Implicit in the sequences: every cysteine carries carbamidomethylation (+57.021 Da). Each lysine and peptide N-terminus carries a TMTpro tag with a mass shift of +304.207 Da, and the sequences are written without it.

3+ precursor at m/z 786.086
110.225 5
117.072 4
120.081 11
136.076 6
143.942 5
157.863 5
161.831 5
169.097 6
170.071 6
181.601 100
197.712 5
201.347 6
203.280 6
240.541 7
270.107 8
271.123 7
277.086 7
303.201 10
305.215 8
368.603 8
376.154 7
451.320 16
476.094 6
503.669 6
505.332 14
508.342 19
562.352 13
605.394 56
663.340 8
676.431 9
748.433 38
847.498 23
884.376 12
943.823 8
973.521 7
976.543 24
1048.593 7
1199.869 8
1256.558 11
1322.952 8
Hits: {"SLGWVEM(ox)AEEDLAPGK": "very high"}
Molecular formula: C92[13C]14H168N20[15N]4O33S
Bond coverage: 9 of 15
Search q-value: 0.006
From protein: Amyloid beta precursor protein binding family B member 2 (Apbb2, Q9DBR4)
Protein positions: 423-438
Species: Mus musculus
Residues the ladder does not order: S1-L2, M7-L12
Peak assignments:
110.225 5 n/a
117.072 4 n/a
120.081 11 n/a
136.076 6 n/a
143.942 5 n/a
157.863 5 n/a
161.831 5 n/a
169.097 6 AP internal
170.071 6 n/a
181.601 100 n/a
197.712 5 n/a
201.347 6 n/a
203.280 6 n/a
240.541 7 n/a
270.107 8 n/a
271.123 7 n/a
277.086 7 EM(ox) internal
303.201 10 y_3++
305.215 8 cleaved tag
368.603 8 n/a
376.154 7 VEM(ox) internal
451.320 16 y_1
476.094 6 n/a
503.669 6 n/a
505.332 14 b_2
508.342 19 y_2
562.352 13 b_3
605.394 56 y_3
663.340 8 n/a
676.431 9 y_4
748.433 38 b_4
847.498 23 b_5
884.376 12 n/a
943.823 8 n/a
973.521 7 n/a
976.543 24 b_6
1048.593 7 n/a
1199.869 8 n/a
1256.558 11 n/a
1322.952 8 n/a

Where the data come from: Organism: Mus musculus. Digestion protease: trypsin. Fragmentation was carried out by HCD, with Orbitrap Eclipse as the instrument.